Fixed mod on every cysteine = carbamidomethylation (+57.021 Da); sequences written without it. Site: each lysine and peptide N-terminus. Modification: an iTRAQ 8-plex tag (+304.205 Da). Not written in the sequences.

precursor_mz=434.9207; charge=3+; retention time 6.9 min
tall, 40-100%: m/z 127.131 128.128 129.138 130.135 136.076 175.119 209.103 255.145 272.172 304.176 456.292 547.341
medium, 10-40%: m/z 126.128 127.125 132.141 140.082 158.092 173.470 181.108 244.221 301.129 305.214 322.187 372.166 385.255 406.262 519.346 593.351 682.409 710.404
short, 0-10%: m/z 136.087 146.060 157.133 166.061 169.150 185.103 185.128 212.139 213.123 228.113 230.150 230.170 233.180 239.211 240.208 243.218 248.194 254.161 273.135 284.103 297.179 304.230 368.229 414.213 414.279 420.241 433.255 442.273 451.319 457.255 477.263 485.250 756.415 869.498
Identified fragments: 175.12 [y1], 272.17 [y2], 385.26 [y3], 456.29 [y4], 593.35 [y5], 297.18 [y5^2], 756.42 [y6], 869.50 [y7], 547.34 [b2], 710.40 [b3], 158.09 [y1-NH3], 254.16 [y2-H2O], 255.15 [y2-NH3], 368.23 [y3-NH3], 406.26 [a1], 519.35 [a2], 682.41 [a3], 157.13 [int. AI-CO], 181.11 [int. HA-CO], 185.13 [int. AI], 209.10 [int. HA], 273.14 [int. YH-CO], 301.13 [int. YH], 322.19 [int. HAI], 372.17 [int. YHA], 414.21 [int. LYH], 485.25 [int. LYHA], 136.08 [imm. Y], 305.21 [whole tag]
Putative peptide: ELYHAIPR [high, 99%]
Formula: C53[13C]7H95N16[15N]O15
Calculated monoisotopic mass: 1301.7399 Da
Error: +0.3 ppm
Matched intensity: 61%
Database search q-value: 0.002
Protein match: Probable phosphoglycerate mutase PMU1 (PMU1, P36069)
Protein positions: 39-46
Order not shown by the fragments: none

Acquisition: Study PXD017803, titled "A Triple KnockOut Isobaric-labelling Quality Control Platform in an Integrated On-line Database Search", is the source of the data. Source organism: Saccharomyces cerevisiae. The digest was prepared with trypsin. The method of fragmentation was HCD.